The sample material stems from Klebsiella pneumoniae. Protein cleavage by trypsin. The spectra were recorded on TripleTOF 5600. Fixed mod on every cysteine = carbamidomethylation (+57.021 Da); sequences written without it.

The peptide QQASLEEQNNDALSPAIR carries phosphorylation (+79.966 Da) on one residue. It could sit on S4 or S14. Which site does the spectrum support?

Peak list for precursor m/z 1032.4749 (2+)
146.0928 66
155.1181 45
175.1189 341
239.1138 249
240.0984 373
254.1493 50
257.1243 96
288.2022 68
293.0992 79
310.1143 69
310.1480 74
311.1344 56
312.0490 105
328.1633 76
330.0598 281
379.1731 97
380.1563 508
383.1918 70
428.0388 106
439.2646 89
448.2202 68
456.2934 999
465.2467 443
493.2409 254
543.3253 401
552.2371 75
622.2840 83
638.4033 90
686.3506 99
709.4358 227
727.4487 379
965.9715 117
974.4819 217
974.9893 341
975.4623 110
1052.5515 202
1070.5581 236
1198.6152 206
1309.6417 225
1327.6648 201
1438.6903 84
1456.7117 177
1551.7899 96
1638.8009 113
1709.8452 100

The modification must be on S4, not on S14, to fit y(5) at 543.3253, y(7) at 727.4487 and y(10) at 1070.5581. The modification resides on S4; written in full, QQAS[+79.9663]LEEQNNDALSPAIR.

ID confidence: near certain
Peak identities: {"175.1189": "y(1)", "239.1138": "b(2)-H2O", "240.0984": "b(2)-NH3", "257.1243": "b(2)", "288.2022": "y(2)", "310.1480": "b(3)-H2O", "311.1344": "b(3)-NH3", "328.1633": "b(3)", "439.2646": "y(4)-NH3", "456.2934": "y(4)", "543.3253": "y(5)", "638.4033": "y(6)-H2O", "709.4358": "y(7)-H2O", "727.4487": "y(7)", "1052.5515": "y(10)-H2O", "1070.5581": "y(10)", "1198.6152": "y(11)", "1309.6417": "y(12)-H2O", "1327.6648": "y(12)", "1438.6903": "y(13)-H2O", "1456.7117": "y(13)", "1551.7899": "y(14)-H2O", "1638.8009": "y(15)-H3PO4", "1709.8452": "y(16)-H3PO4"}